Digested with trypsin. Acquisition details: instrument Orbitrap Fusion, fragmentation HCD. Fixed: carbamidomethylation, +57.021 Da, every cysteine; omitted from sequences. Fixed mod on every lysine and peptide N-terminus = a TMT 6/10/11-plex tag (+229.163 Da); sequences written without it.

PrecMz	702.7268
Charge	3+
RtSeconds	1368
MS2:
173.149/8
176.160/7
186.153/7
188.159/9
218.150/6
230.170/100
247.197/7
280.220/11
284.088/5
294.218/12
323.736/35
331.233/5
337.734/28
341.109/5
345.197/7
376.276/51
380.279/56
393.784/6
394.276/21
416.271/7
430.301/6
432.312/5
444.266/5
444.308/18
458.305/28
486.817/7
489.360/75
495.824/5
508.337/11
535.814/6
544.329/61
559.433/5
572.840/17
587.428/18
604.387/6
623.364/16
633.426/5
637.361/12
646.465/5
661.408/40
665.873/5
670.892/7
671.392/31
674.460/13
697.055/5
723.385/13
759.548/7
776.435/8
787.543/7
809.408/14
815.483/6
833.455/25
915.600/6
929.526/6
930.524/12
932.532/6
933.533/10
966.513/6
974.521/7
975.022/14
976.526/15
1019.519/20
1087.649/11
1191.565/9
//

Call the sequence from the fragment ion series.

With m/z 702.7268 and charge 3+, the precursor has a neutral mass of 2105.159 Da.

Reading from the C-terminal end, the y series starts at water plus a proton (19.018):
y1 376.276: +357.258 = K(+229.16)
y2 489.360: +113.084 = L/I
y3 604.387: +115.027 = D
y4 661.408: +57.021 = G
y5 776.435: +115.027 = D
y6 833.455: +57.020 = G
y? 1019.519: +186.064 = a gap, perhaps W, or A + D, or E + G
y? 1191.565: +172.046 = a gap, perhaps D + G
From the final y ion to the full peptide (MH+): 914.60 = a gap, not read here

With a proton (1.007) as the starting point, the b ladder from the N-terminus reads:
b1 587.428: +586.421 = K(+229.16) with the terminal +229.16
b2 674.460: +87.032 = S
b3 787.543: +113.083 = L/I
b4 915.600: +128.057 = Q
b6 1087.649: +172.049 = a gap, perhaps D + G

These singly charged ions give only part of the sequence: KSLQ[172.049 Da][186.064 Da]GDGDLK. Leu and Ile weigh the same, so both are written L.

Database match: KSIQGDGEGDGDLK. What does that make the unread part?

GD accounts for the 172.049 gap (calc. 172.048).
GE accounts for the 186.064 gap (calc. 186.064).
The whole peptide comes to 2105.157 Da, against 2105.159 measured.

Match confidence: almost certain, 99%
Fragment ions: y1 = 376.28 | y2 = 489.36 | y3 = 604.39 | y4 = 661.41 | y5 = 776.44 | y6 = 833.46 | y8 = 1019.52 | y10 = 1191.57 | b1 = 587.43 | b1++ = 294.22 | b2 = 674.46 | b2++ = 337.73 | b3 = 787.54 | b3++ = 394.28 | b4 = 915.60 | b4++ = 458.31 | b5++ = 486.82 | b6 = 1087.65 | b6++ = 544.33 | b7++ = 572.84 | b8++ = 637.36 | b9++ = 665.87 | b10++ = 723.39 | b12++ = 809.41 | b6-NH3++ = 535.81 | a1 = 559.43 | a2 = 646.47 | a3 = 759.55 | precursor-NH3+++ = 697.06 | whole tag = 230.17